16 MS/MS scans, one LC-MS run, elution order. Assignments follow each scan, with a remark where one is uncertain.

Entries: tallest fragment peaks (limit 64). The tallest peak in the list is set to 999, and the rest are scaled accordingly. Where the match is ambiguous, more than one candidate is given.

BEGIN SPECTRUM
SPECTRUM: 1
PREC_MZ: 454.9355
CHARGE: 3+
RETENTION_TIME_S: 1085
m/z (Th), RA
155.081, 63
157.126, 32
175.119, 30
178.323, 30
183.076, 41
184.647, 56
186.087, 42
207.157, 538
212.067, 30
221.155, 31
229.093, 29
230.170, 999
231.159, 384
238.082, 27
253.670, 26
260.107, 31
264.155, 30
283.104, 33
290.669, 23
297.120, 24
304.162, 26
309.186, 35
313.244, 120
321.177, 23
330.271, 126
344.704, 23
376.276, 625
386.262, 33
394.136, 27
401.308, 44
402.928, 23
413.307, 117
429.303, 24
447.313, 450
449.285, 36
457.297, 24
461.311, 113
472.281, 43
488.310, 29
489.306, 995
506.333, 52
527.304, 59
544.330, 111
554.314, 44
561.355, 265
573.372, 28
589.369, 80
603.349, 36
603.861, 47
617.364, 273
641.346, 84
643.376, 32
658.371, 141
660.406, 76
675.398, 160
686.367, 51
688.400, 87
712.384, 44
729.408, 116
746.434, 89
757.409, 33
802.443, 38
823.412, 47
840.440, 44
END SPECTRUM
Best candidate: K[TMT6plex]MQANNAK[TMT6plex], 75%; [TMT6plex]-KMQANNAK[TMT6plex], 20%
Too few site-determining ions to place the modification firmly.
From protein: Large ribosomal subunit protein eL29 (RPL29, P47914)
Fragment matches for the first candidate: 186.087 (internal AN); 229.093 (internal NN); 230.170 (whole tag); 260.107 (internal MQ); 309.186 (b3^2+); 330.271 (a1); 344.704 (b4^2+); 376.276 (y1); 429.303 (y2-18); 447.313 (y2); 461.311 (a2); 472.281 (b2-17); 489.306 (b2); 544.330 (y3-17); 561.355 (y3); 589.369 (a3); 617.364 (b3); 658.371 (y4-17); 660.406 (a4); 675.398 (y4); 688.400 (b4); 729.408 (y5-17); 746.434 (y5); 802.443 (b5)

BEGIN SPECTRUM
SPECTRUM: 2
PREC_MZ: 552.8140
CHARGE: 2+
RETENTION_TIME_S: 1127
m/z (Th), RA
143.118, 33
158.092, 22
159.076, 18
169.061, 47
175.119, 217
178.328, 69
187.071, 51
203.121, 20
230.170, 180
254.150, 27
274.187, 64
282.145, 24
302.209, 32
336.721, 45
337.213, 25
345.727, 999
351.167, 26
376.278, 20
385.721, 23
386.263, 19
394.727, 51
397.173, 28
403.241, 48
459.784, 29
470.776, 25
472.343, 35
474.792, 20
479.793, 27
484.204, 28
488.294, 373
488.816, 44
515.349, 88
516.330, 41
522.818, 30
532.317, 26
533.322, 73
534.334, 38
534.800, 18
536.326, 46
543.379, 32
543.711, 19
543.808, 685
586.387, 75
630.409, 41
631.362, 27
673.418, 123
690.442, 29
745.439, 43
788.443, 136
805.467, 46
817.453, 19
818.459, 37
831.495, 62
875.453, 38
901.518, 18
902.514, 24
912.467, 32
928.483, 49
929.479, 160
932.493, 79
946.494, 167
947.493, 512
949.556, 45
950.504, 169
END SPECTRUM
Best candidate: EGLDSAK[TMT6plex]R, 98%
Precursor error: -0.3 ppm
From protein: Tyrosine--tRNA ligase, mitochondrial (YARS2, Q9Y2Z4)
Fragment matches: 158.092 (y1-17); 159.076 (a2); 169.061 (b2-18); 175.119 (y1); 187.071 (b2); 230.170 (whole tag); 282.145 (b3-18); 336.721 (y4-18^2+); 337.213 (y4-17^2+); 345.727 (y4^2+); 394.727 (y5-17^2+); 397.173 (b4-18); 403.241 (y5^2+); 459.784 (y6^2+); 484.204 (b5-18); 488.294 (y7^2+); 515.349 (y2-17); 543.808 (prec-18^2+); 586.387 (y3-17); 631.362 (internal DSAK[TMT6plex]); 673.418 (y4-17); 690.442 (y4); 788.443 (y5-17); 805.467 (y5)

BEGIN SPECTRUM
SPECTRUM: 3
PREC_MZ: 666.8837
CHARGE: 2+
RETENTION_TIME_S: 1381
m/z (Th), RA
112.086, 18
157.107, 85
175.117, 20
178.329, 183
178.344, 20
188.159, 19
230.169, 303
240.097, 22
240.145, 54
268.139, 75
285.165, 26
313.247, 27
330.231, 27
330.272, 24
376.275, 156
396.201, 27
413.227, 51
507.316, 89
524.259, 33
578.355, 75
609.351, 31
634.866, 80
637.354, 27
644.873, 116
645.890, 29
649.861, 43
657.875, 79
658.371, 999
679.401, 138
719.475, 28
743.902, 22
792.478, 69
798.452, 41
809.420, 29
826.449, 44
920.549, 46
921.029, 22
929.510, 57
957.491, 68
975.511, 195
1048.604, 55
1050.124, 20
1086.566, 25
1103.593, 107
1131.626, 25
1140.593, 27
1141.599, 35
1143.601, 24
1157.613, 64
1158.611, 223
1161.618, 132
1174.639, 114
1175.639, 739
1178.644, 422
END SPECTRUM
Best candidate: RQQQLTAMK[TMT6plex], 99%
Precursor error: -1.3 ppm
Fragment matches: 112.086 (imm. R-17); 230.169 (whole tag); 268.139 (b2-17); 285.165 (b2); 376.275 (y1); 396.201 (b3-17); 413.227 (b3); 507.316 (y2); 524.259 (b4-17); 578.355 (y3); 637.354 (b5-17); 657.875 (prec-18^2+); 658.371 (prec-17^2+); 679.401 (y4); 792.478 (y5); 798.452 (a7); 809.420 (b7-17); 826.449 (b7); 920.549 (y6); 957.491 (b8); 1048.604 (y7)

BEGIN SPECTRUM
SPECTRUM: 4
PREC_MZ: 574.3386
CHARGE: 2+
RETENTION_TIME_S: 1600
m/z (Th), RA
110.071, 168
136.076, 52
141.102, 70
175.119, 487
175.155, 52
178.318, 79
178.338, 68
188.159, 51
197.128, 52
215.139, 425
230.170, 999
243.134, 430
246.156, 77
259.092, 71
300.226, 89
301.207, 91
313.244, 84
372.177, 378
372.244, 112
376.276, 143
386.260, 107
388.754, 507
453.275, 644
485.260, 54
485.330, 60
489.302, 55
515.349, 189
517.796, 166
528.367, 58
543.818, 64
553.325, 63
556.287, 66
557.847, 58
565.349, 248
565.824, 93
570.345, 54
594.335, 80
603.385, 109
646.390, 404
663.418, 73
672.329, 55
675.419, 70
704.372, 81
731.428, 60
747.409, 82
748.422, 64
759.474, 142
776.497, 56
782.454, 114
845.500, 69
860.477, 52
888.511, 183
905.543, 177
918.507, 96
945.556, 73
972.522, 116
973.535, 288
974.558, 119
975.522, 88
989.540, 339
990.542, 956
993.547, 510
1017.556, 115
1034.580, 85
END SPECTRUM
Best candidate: LEEIMK[TMT6plex]R, 90%
Precursor error: -0.6 ppm
Fragment matches: 175.119 (y1); 215.139 (a2); 230.170 (whole tag); 243.134 (b2); 259.092 (internal EE); 372.177 (b3); 388.754 (y4^2+); 453.275 (y5^2+); 485.260 (b4); 489.302 (internal MK[TMT6plex]); 515.349 (y2-17); 517.796 (y6^2+); 565.824 (prec-17^2+); 646.390 (y3-17); 663.418 (y3); 731.428 (internal EIMK[TMT6plex]); 759.474 (y4-17); 776.497 (y4); 888.511 (y5-17); 905.543 (y5); 1017.556 (y6-17); 1034.580 (y6)

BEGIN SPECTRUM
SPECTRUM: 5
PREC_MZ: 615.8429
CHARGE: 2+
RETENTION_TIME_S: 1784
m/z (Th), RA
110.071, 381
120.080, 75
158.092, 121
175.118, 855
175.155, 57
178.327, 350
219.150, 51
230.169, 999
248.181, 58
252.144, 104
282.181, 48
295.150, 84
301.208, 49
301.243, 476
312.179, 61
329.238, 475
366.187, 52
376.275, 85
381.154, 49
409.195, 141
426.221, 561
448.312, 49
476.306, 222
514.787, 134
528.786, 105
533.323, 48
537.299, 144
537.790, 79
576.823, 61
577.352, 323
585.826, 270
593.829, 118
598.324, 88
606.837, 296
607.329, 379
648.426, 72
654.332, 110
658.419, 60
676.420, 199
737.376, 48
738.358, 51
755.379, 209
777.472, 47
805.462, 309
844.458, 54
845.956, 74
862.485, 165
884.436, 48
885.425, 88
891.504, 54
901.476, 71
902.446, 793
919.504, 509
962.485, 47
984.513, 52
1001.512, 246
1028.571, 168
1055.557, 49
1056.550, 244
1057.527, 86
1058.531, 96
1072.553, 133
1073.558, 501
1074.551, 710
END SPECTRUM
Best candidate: [TMT6plex]-VFTVEGGHR, 99%
Precursor error: -0.6 ppm
From protein: Prohibitin-2 (PHB2, Q99623)
Fragment matches: 110.071 (imm. H); 120.080 (imm. F); 158.092 (y1-17); 175.118 (y1); 230.169 (whole tag); 295.150 (y2-17); 301.243 (a1); 312.179 (y2); 329.238 (b1); 409.195 (y4-17); 426.221 (y4); 448.312 (a2); 476.306 (b2); 528.786 (b8^2+); 577.352 (b3); 606.837 (prec-18^2+); 607.329 (prec-17^2+); 648.426 (a4); 654.332 (y6); 676.420 (b4); 738.358 (y7-17); 755.379 (y7); 777.472 (a5); 805.462 (b5); 862.485 (b6); 884.436 (y8-18); 885.425 (y8-17); 902.446 (y8); 919.504 (b7)

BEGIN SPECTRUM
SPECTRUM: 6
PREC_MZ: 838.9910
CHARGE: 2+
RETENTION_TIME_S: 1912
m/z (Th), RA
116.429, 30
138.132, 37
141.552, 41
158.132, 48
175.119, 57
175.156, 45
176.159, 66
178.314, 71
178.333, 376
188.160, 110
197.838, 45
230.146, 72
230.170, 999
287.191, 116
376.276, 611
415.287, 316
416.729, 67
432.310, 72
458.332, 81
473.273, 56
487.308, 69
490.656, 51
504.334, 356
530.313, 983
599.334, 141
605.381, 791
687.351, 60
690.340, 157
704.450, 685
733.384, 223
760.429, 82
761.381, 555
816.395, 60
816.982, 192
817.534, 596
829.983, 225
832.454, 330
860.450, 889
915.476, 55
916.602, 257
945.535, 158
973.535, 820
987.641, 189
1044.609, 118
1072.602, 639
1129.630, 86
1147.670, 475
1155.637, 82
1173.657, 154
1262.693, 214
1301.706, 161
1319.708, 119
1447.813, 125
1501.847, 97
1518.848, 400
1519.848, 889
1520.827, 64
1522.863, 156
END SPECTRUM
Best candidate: GK[TMT6plex]DC[Carbamidomethyl]AVIVTQK[TMT6plex], 99%
Precursor error: -1.3 ppm
From protein: Proteasome subunit alpha type-6 (PSMA6, P60900)
Fragment matches: 230.170 (whole tag); 376.276 (y1); 415.287 (b2); 487.308 (y2-17); 504.334 (y2); 530.313 (b3); 605.381 (y3); 690.340 (b4); 704.450 (y4); 733.384 (a5); 761.381 (b5); 817.534 (y5); 829.983 (prec-18^2+); 832.454 (a6); 860.450 (b6); 916.602 (y6); 945.535 (a7); 973.535 (b7); 987.641 (y7); 1044.609 (a8); 1072.602 (b8); 1147.670 (y8); 1155.637 (b9-18); 1173.657 (b9); 1262.693 (y9); 1301.706 (b10)

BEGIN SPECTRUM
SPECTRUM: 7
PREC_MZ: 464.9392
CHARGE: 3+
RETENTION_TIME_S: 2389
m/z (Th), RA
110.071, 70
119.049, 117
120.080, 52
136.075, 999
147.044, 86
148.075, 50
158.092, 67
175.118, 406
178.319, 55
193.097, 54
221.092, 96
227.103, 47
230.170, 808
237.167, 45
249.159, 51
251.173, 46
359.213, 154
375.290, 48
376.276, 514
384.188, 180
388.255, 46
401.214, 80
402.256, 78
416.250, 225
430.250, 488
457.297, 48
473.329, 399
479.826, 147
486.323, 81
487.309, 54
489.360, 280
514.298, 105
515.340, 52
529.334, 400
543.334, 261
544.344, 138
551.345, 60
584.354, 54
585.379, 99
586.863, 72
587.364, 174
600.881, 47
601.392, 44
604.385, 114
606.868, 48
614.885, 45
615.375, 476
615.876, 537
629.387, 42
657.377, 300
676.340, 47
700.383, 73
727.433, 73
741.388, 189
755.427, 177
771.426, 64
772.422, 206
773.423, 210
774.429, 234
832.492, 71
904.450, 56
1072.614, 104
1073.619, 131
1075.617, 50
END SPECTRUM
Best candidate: YGAIRDIDLK[TMT6plex], 99%
Precursor error: -1.3 ppm
From protein: Serine/arginine-rich splicing factor 1 (SRSF1, Q07955)
Fragment matches: 136.075 (imm. Y); 193.097 (a2); 221.092 (b2); 230.170 (whole tag); 376.276 (y1); 489.360 (y2); 551.345 (y7^2+); 586.863 (y8^2+); 587.364 (y3-17); 604.385 (y3); 615.375 (y9^2+); 615.876 (y9^2+ 13C); 676.340 (b6); 832.492 (y5); 904.450 (b8)

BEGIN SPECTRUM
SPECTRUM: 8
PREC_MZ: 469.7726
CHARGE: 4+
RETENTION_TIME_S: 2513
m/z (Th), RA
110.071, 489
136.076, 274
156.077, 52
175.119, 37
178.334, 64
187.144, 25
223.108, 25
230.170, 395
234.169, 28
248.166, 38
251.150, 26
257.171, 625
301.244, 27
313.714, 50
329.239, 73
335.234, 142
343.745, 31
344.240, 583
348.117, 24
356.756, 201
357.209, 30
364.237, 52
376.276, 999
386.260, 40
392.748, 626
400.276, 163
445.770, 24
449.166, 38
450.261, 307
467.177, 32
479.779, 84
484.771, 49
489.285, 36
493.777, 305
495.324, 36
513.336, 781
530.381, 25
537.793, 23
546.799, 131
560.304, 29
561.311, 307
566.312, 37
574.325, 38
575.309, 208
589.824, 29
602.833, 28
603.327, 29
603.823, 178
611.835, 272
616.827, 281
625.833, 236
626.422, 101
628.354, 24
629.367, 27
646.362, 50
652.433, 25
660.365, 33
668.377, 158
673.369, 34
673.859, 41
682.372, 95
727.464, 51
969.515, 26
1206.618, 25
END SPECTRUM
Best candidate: [TMT6plex]-VALRN[Deamidated]DSYTLHK[TMT6plex], 90%
Precursor error: -0.4 ppm
From protein: 26S proteasome regulatory subunit 8 (PSMC5, P62195)
Fragment matches: 110.071 (imm. H); 136.076 (imm. Y); 230.170 (whole tag); 251.150 (internal LH); 257.171 (y2^2+); 301.244 (a1); 313.714 (y3^2+); 329.239 (b1); 335.234 (b4^2+); 364.237 (y4^2+); 376.276 (y1); 392.748 (b5^2+); 400.276 (b2); 445.770 (y5^2+); 450.261 (b6^2+); 467.177 (internal DSYT); 484.771 (b7-18^2+); 489.285 (y6^2+); 493.777 (b7^2+); 495.324 (y2-18); 513.336 (y2); 537.793 (y7-18^2+); 546.799 (y7^2+); 575.309 (b8^2+); 616.827 (b9-18^2+); 625.833 (b9^2+); 626.422 (y3); 652.433 (b4-17); 673.369 (b10-18^2+); 673.859 (b10-17^2+); 682.372 (b10^2+); 727.464 (y4); 969.515 (b7-17)

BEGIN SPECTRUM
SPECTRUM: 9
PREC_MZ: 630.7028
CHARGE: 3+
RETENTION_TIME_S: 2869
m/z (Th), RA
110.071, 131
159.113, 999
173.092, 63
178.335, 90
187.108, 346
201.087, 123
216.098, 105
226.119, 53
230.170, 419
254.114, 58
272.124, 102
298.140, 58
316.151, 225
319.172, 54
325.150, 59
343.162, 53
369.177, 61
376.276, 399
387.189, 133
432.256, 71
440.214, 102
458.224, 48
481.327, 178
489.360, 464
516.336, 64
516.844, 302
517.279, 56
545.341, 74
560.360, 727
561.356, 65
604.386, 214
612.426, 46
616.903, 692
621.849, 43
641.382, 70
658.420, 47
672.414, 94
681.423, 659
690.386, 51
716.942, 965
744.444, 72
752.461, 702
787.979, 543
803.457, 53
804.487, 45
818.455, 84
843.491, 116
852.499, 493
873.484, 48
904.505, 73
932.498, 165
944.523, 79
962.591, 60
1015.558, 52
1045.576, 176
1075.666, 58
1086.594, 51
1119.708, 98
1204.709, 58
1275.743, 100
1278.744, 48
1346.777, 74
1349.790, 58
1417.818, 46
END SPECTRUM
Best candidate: SVEAAAELSAK[TMT6plex]DLK[TMT6plex], 99%
Precursor error: -0.5 ppm
From protein: Parathymosin (PTMS, P20962)
Fragment matches: 159.113 (a2); 173.092 (internal EA-28); 187.108 (b2); 201.087 (internal EA); 230.170 (whole tag); 254.114 (internal EAA-18); 272.124 (internal EAA); 298.140 (b3-18); 316.151 (b3); 343.162 (internal EAAA); 369.177 (b4-18); 376.276 (y1); 387.189 (b4); 440.214 (b5-18); 458.224 (b5); 481.327 (y4^2+); 489.360 (y2); 516.336 (internal SAK[TMT6plex]); 516.844 (y5^2+); 560.360 (y6^2+); 604.386 (y3); 616.903 (y7^2+); 672.414 (y8-18^2+); 681.423 (y8^2+); 716.942 (y9^2+); 752.461 (y10^2+); 787.979 (y11^2+); 843.491 (y12-18^2+); 852.499 (y12^2+); 1119.708 (y6)

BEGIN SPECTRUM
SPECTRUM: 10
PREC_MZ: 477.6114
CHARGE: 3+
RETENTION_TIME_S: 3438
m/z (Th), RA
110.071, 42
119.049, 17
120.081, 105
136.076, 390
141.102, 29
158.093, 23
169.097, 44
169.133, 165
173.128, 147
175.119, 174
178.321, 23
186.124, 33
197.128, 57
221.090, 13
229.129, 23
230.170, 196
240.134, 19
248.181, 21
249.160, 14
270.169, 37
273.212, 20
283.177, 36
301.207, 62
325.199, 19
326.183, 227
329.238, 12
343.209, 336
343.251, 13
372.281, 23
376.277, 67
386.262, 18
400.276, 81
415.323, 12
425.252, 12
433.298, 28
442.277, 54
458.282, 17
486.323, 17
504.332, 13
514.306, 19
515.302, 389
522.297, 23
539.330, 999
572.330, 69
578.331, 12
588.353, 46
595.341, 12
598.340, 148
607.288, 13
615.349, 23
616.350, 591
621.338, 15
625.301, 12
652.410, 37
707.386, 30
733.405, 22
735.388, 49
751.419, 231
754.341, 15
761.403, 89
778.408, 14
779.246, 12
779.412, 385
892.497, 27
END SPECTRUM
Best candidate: [TMT6plex]-AVDTYIPVPAR, 99%
Precursor error: -0.6 ppm
From protein: Elongation factor Tu, mitochondrial (TUFM, P49411)
Fragment matches: 136.076 (imm. Y); 141.102 (internal PA-28); 158.093 (y1-17); 169.097 (internal PA); 169.133 (internal PV-28); 175.119 (y1); 197.128 (internal PV); 229.129 (y2-17); 230.170 (whole tag); 270.169 (y5^2+); 273.212 (a1); 301.207 (b1); 325.199 (y3-18); 326.183 (y3-17); 343.209 (y3); 372.281 (a2); 400.276 (b2); 425.252 (y4-17); 442.277 (y4); 515.302 (b3); 539.330 (y5); 588.353 (a4); 598.340 (b4-18); 616.350 (b4); 652.410 (y6); 751.419 (a5); 761.403 (b5-18); 779.412 (b5); 892.497 (b6)

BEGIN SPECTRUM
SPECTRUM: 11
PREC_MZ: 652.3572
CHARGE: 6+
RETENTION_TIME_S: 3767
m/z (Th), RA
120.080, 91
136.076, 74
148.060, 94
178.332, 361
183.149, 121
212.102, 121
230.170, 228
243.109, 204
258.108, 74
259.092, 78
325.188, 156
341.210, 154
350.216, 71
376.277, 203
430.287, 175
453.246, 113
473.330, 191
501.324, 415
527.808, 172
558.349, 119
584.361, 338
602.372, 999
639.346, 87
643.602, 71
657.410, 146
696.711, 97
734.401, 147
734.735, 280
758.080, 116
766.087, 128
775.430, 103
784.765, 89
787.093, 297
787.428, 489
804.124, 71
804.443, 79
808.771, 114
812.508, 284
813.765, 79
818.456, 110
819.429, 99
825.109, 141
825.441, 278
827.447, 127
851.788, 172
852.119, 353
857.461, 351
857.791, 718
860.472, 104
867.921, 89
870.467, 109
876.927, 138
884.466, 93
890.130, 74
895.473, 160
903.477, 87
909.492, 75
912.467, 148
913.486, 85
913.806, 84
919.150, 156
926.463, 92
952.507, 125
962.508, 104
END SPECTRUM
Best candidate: [TMT6plex]-TVATPLNQVANPNSAIFGGARPREEVVQK[TMT6plex]EQE with an M+1 precursor, 90%
From protein: Eukaryotic translation initiation factor 4H (EIF4H, Q15056)
Fragment matches: 120.080 (imm. F); 148.060 (y1); 230.170 (whole tag); 258.108 (y2-18); 259.092 (y2-17); 325.188 (internal PLN); 430.287 (b2); 453.246 (internal PLNQ); 473.330 (a3); 501.324 (b3); 584.361 (b4-18); 602.372 (b4); 696.711 (y16^3+); 734.401 (y17^3+); 734.735 (y17^3+ 13C); 758.080 (y18^3+); 787.093 (y19^3+); 787.428 (y19^3+ 13C); 812.508 (b6); 825.109 (y20^3+); 825.441 (y20^3+ 13C); 857.461 (y21^3+); 857.791 (y21^3+ 13C); 895.473 (y22^3+); 919.150 (y23^3+); 962.508 (y15-17^2+)

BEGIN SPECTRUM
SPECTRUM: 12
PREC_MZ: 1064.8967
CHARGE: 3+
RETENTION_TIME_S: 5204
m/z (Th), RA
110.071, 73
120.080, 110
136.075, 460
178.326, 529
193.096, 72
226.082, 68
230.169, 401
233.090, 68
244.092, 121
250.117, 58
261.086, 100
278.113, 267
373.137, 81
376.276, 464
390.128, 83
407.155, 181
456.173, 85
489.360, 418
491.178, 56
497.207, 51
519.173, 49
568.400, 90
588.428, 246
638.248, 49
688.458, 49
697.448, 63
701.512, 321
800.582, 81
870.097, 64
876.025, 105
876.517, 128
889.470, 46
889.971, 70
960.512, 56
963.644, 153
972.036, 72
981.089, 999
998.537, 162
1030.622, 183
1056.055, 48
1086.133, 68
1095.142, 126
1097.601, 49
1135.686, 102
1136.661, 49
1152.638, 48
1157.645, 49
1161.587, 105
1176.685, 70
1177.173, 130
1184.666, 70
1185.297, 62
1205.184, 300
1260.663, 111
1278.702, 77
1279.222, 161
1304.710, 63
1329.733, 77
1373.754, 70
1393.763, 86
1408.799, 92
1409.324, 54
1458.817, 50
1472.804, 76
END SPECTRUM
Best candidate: YNEETFGYEVPIK[TMT6plex]EEGDYVLVLK[TMT6plex], 99%
Precursor error: -0.0 ppm
From protein: Malectin (MLEC, Q14165)
Fragment matches: 120.080 (imm. F); 136.075 (imm. Y); 226.082 (internal NE-18); 230.169 (whole tag); 244.092 (internal NE); 250.117 (a2); 261.086 (b2-17); 278.113 (b2); 373.137 (internal NEE); 376.276 (y1); 390.128 (b3-17); 407.155 (b3); 489.360 (y2); 519.173 (b4-17); 568.400 (internal PIK[TMT6plex]); 588.428 (y3); 697.448 (internal PIK[TMT6plex]E); 701.512 (y4); 800.582 (y5); 876.025 (y11^2+); 963.644 (y6); 981.089 (y13^2+); 1030.622 (y14^2+); 1086.133 (y15-18^2+); 1095.142 (y15^2+); 1135.686 (y8); 1176.685 (y16^2+); 1205.184 (y17^2+); 1393.763 (y10)

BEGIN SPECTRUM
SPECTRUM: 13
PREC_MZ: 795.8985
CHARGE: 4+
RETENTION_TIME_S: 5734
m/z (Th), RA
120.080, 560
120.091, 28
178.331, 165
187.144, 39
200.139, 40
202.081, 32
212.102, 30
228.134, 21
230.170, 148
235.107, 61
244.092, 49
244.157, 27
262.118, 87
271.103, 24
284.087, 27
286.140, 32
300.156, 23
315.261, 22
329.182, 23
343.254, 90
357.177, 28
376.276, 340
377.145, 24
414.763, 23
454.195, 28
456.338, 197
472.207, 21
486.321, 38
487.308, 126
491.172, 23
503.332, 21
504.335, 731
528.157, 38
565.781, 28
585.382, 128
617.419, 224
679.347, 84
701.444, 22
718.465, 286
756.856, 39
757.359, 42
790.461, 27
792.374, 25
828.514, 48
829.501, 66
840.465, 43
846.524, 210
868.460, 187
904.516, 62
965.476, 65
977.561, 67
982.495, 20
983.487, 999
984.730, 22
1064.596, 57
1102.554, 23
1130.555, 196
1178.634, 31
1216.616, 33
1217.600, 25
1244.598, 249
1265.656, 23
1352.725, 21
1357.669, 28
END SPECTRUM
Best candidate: [TMT6plex]-LLED[Dehydrated]GEDFNLGDALDSSNSMQTIQK[TMT6plex], 70%; [TMT6plex]-LLEDGE[Dehydrated]DFNLGDALDSSNSMQTIQK[TMT6plex], 15%; other, 15%
Too few site-determining ions to place the modification firmly.
From protein: Keratin, type I cytoskeletal 18 (KRT18, P05783)
Fragment matches for the first candidate: 120.080 (imm. F); 200.139 (internal NL-28); 202.081 (internal SN); 228.134 (internal NL); 230.170 (whole tag); 244.092 (internal GDA); 244.157 (y2-17^2+); 262.118 (internal FN); 284.087 (internal ED[Dehydrated]G); 286.140 (internal LGD); 300.156 (internal DAL); 315.261 (a1); 343.254 (b1); 357.177 (internal LGDA); 376.276 (y1); 377.145 (internal DFN); 414.763 (y5-18^2+); 456.338 (b2); 486.321 (y2-18); 487.308 (y2-17); 504.335 (y2); 585.382 (b3); 617.419 (y3); 701.444 (y4-17); 718.465 (y4); 828.514 (y5-18); 829.501 (y5-17); 840.465 (a6); 846.524 (y5); 868.460 (b6); 965.476 (b7-18); 977.561 (y6); 983.487 (b7); 1064.596 (y7); 1102.554 (a8); 1130.555 (b8); 1178.634 (y8); 1244.598 (b9)

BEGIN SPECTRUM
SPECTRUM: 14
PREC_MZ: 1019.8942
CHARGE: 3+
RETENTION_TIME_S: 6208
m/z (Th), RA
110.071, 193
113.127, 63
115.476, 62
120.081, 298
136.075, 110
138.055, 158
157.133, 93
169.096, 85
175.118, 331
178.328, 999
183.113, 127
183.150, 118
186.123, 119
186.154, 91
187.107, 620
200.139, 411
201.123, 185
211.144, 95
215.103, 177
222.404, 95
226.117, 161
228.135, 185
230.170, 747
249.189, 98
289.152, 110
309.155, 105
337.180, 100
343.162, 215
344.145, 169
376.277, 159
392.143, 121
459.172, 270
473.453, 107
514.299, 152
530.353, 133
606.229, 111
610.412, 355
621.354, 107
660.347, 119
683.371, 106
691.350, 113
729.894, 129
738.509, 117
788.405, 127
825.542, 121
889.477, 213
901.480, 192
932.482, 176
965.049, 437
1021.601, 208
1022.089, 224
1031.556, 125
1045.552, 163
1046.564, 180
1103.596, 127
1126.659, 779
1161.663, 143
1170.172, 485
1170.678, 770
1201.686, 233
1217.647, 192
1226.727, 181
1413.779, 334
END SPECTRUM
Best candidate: DVEDFLSPLLGK[TMT6plex]TPVTQVNEVTGTLR, 90%
Precursor error: +0.4 ppm
From protein: Large ribosomal subunit protein mL49 (MRPL49, Q13405)
Fragment matches: 120.081 (imm. F); 175.118 (y1); 186.123 (y3-18^2+); 187.107 (a2); 215.103 (b2); 230.170 (whole tag); 343.162 (internal VNE); 344.145 (b3); 392.143 (internal EDF); 459.172 (b4); 606.229 (b5); 738.509 (internal PLLGK[TMT6plex]); 889.477 (y8); 965.049 (y16^2+); 1021.601 (y17^2+); 1126.659 (y19^2+); 1161.663 (y20-17^2+); 1170.172 (y20^2+); 1170.678 (y20^2+ 13C); 1217.647 (y11); 1226.727 (y21^2+); 1413.779 (y13)

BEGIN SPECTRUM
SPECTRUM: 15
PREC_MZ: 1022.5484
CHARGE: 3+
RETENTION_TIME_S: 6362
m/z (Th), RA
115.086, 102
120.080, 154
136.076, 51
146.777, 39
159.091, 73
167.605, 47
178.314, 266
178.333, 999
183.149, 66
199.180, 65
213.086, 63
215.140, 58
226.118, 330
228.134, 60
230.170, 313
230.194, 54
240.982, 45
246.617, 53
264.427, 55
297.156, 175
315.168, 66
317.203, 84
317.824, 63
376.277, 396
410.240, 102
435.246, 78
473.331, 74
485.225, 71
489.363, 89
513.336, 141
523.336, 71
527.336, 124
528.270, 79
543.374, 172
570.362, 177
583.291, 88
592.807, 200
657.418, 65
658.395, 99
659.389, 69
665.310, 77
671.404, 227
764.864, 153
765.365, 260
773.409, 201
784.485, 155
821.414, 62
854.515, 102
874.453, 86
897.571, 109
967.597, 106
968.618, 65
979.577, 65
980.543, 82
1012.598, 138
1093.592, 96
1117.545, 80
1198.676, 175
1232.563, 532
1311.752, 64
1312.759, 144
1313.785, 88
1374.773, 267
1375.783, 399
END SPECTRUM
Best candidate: [TMT6plex]-SPLMDTQDDPQAIIIWDILTGHK[TMT6plex], 99%
Precursor error: -2.5 ppm
From protein: Eukaryotic translation initiation factor 3 subunit B (EIF3B, P55884)
Fragment matches: 159.091 (imm. W); 230.170 (whole tag); 297.156 (internal PQA); 317.203 (b1); 376.277 (y1); 410.240 (internal PQAI); 513.336 (y2); 527.336 (b3); 570.362 (y3); 671.404 (y4); 773.409 (b5); 784.485 (y5); 874.453 (b6); 897.571 (y6); 1012.598 (y7); 1117.545 (b8); 1198.676 (y8); 1232.563 (b9); 1311.752 (y9)

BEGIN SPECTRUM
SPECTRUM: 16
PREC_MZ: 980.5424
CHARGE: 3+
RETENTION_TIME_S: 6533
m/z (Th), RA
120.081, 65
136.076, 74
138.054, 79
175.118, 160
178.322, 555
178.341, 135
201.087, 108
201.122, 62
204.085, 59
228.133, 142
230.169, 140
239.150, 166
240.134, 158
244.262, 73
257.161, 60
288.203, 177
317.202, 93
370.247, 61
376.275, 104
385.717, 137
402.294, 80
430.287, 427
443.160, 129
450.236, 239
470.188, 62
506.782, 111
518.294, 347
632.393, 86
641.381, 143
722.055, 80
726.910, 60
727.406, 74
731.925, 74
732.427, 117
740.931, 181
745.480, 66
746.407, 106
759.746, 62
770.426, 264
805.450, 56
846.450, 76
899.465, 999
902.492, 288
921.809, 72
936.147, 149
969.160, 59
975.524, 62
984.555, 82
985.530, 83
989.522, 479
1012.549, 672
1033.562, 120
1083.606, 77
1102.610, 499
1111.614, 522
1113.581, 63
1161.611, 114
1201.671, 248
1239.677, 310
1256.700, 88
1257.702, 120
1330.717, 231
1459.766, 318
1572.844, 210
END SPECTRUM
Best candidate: SLPNEEIVQK[TMT6plex]IEEVLSGVLDTELR, 99%
Precursor error: -0.4 ppm
From protein: Protein SON (SON, P18583)
Fragment matches: 175.118 (y1); 201.122 (b2); 230.169 (whole tag); 288.203 (y2); 470.188 (internal PNEE); 518.294 (y4); 731.925 (b11-18^2+); 732.427 (b11-18^2+ 13C); 740.931 (b11^2+); 746.407 (y6); 805.450 (b12^2+); 902.492 (y8); 989.522 (y9); 1102.610 (y10); 1201.671 (y11); 1330.717 (y12); 1459.766 (y13); 1572.844 (y14)

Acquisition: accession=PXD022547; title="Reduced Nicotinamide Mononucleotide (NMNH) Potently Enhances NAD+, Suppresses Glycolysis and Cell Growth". Species sampled: Homo sapiens. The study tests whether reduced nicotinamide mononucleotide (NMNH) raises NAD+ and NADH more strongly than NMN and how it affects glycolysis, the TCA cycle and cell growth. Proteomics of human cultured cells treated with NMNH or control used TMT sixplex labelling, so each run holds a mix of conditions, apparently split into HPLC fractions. Conditions of this sample: material: cultured cells. The proteins underwent trypsin digestion. Instrument: Orbitrap Fusion Lumos, HCD.